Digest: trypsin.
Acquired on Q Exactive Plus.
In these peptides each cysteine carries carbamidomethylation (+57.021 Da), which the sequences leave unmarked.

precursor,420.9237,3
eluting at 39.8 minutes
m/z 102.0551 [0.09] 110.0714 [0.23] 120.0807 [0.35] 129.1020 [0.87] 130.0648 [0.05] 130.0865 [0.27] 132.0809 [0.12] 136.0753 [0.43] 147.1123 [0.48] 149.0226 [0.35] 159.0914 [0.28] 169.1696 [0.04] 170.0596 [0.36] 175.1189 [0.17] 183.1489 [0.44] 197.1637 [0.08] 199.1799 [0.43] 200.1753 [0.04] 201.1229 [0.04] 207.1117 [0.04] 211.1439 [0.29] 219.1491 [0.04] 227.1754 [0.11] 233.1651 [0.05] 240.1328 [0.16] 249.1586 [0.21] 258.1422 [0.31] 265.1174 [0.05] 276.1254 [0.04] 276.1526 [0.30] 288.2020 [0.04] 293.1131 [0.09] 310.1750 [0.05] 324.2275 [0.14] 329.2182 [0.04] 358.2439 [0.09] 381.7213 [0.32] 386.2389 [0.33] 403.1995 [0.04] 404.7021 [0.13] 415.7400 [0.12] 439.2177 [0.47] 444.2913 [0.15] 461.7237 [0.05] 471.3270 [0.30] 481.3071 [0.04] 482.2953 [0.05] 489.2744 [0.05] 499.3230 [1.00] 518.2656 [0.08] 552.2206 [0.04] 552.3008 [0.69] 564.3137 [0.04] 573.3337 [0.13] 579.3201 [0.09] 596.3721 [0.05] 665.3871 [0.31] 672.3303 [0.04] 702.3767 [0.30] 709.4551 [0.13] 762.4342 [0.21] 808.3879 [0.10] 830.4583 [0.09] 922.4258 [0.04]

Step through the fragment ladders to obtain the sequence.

The precursor sits at m/z 420.9237 with charge 3+, so the neutral mass is 1259.749 Da.

y series read C-terminus first; origin at water plus a proton (19.018):
y1 147.1123: +128.0945 = K
y2 276.1526: +129.0403 = E
y3 439.2177: +163.0651 = Y
y4 552.3008: +113.0831 = L/I
y5 665.3871: +113.0863 = L/I
y6 762.4342: +97.0471 = P
Gap from the last y ion to MH+: 498.32 = a gap of unknown composition

With a proton (1.007) as the starting point, the b ladder from the N-terminus reads:
b(n) 329.2182: +328.2109 = a gap of unknown composition
b(n) 386.2389: +57.0207 = G
b(n) 499.3230: +113.0841 = L/I
b(n) 596.3721: +97.0491 = P
b(n) 709.4551: +113.0830 = L/I

Combined: (328.2109 Da)GLPLLYEK. These steps give only the mass of each gap. Any L could be I.

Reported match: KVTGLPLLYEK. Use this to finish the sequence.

KVT accounts for the 328.2109 gap (calc. 328.211).
Calculated mass 1259.749 Da; observed 1259.749 Da.

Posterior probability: 0.99
Peak annotations: 147.1123 is y1 +K; 276.1526 is y2 +E; 439.2177 is y3 +Y; 552.3008 is y4 +L; 665.3871 is y5 +L; 762.4342 is y6 +P; 381.7213 is y6++; 329.2182 is b3 +KVT; 386.2389 is b4 +G; 499.3230 is b5 +L; 596.3721 is b6 +P; 709.4551 is b7 +L; 129.1020 is y1-H2O; 130.0865 is y1-NH3; 258.1422 is y2-H2O; 211.1439 is b2-NH3; 481.3071 is b5-H2O; 482.2953 is b5-NH3; 200.1753 is a2; 358.2439 is a4; 471.3270 is a5; 199.1799 is internal-LL-CO; 201.1229 is internal-VT; 227.1754 is internal-LL; 265.1174 is internal-YE-CO; 293.1131 is internal-YE; 324.2275 is internal-LPL; 102.0551 is immonium E; 136.0753 is immonium Y